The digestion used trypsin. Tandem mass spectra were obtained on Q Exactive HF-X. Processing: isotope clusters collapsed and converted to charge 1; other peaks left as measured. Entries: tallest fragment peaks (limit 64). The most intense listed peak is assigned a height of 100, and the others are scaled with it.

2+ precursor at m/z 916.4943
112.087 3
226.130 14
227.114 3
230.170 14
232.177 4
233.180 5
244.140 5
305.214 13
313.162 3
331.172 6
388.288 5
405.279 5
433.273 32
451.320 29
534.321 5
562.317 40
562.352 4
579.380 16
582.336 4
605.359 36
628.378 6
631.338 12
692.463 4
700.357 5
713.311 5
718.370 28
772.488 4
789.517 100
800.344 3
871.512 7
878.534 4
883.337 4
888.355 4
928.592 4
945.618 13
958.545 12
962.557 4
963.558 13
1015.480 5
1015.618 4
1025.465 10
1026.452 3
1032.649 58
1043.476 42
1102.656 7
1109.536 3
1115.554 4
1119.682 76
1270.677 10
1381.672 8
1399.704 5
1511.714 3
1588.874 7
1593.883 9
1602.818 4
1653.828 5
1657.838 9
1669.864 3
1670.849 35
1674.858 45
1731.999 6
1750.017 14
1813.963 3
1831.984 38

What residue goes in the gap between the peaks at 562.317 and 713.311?
For a gap of 150.994, the match is cysteine (C) with trioxidation, with residue mass 150.994.

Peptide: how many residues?
Length: 10 residues.

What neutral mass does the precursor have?
That works out to 1830.974 Da: (m/z − 1.00728) × 2.

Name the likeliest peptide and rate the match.
(tmtpro)-QEC(triox)SSRPLQK(tmtpro)
Probability: 90%

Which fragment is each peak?
112.087 → immonium R-NH3
226.130 → int SR-H2O
244.140 → int SR
305.214 → whole tag
313.162 → int SSR-H2O
331.172 → int SSR
405.279 → a1
433.273 → b1
451.320 → y1
534.321 → a2
562.317 → b2
562.352 → y2-NH3
579.380 → y2
692.463 → y3
700.357 → y9++
713.311 → b3
772.488 → y4-NH3
789.517 → y4
800.344 → b4
928.592 → y5-NH3
945.618 → y5
1015.480 → a6
1015.618 → y6-NH3
1025.465 → b6-H2O
1026.452 → b6-NH3
1032.649 → y6
1043.476 → b6
1102.656 → y7-NH3
1119.682 → y7
1270.677 → y8
1381.672 → b9
1831.984 → precursor

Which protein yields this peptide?
E3 ubiquitin-protein ligase TRIM63 (TRIM63, Q969Q1), residues 107 to 116.

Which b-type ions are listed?
b1, b2, b3, b4, b6 and b9.